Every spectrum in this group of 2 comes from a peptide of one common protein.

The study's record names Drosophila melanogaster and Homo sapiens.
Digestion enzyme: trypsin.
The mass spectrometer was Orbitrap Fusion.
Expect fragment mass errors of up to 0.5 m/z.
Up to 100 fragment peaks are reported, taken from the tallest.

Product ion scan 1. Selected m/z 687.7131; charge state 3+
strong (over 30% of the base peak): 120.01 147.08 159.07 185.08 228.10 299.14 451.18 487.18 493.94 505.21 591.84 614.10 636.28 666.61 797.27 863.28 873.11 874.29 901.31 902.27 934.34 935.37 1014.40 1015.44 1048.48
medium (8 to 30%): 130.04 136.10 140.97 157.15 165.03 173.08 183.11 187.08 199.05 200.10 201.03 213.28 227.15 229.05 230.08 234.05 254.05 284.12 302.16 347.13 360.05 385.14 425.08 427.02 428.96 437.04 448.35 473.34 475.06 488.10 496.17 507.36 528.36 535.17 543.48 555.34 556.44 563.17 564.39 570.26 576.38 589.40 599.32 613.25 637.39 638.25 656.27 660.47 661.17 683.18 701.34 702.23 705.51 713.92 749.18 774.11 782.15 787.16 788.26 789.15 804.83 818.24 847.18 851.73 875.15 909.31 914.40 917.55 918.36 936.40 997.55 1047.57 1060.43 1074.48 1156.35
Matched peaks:
mz,ion
147.08,y1
234.05,y2
347.13,y3
451.18,b8++
505.21,y5
555.34,b10-H2O++
564.39,b10++
636.28,y6
637.39,y6 iso1
702.23,y13++
749.18,y7
863.28,y8
874.29,y16++
901.31,b8
914.40,b17++
934.34,y9
935.37,y9 iso1
1014.40,b9
1015.44,b9 iso1
Proposed peptide: ISLKDTENIIANLMGTLSK
Posterior probability: 99%
Not ruled out: -

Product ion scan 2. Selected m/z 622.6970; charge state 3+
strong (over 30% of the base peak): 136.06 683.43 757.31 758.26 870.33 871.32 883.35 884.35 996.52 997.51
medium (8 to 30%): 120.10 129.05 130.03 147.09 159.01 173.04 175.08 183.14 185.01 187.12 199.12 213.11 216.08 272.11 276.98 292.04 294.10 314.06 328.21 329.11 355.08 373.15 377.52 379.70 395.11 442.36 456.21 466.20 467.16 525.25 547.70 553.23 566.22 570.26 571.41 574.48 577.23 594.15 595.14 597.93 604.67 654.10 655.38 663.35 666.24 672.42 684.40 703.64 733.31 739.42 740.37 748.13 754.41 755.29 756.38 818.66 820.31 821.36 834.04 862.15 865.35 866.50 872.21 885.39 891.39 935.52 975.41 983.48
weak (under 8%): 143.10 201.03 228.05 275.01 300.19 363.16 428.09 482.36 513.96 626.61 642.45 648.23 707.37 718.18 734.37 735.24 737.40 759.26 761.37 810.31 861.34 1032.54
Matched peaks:
mz,ion
120.10,imm(F)
129.05,y1-H2O
136.06,imm(Y)
147.09,y1
294.10,y2
395.11,y3
442.36,b8++
456.21,b4
466.20,y4
467.16,y4 iso1
553.23,b5-NH3
570.26,b5
577.23,y5-NH3
594.15,y5
595.14,y5 iso1
655.38,a6
683.43,b6
737.40,b7-NH3
754.41,b7
755.29,b7 iso1
757.31,y6
758.26,y6 iso1
870.33,y7
871.32,y7 iso1
883.35,b8
884.35,b8 iso1
983.48,y8
996.52,b9
Proposed peptide: KLITNIAEIIYQATFK
Posterior probability: 99%
Not ruled out: -

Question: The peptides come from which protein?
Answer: Uncharacterized protein CG7065 (CG7065, Q7YZA2, Drosophila melanogaster).

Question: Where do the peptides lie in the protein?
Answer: KLITNIAEIIYQATFK (678-693), ISLKDTENIIANLMGTLSK (1043-1061).

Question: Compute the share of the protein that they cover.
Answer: 3%, that is 35 of 1231 residues.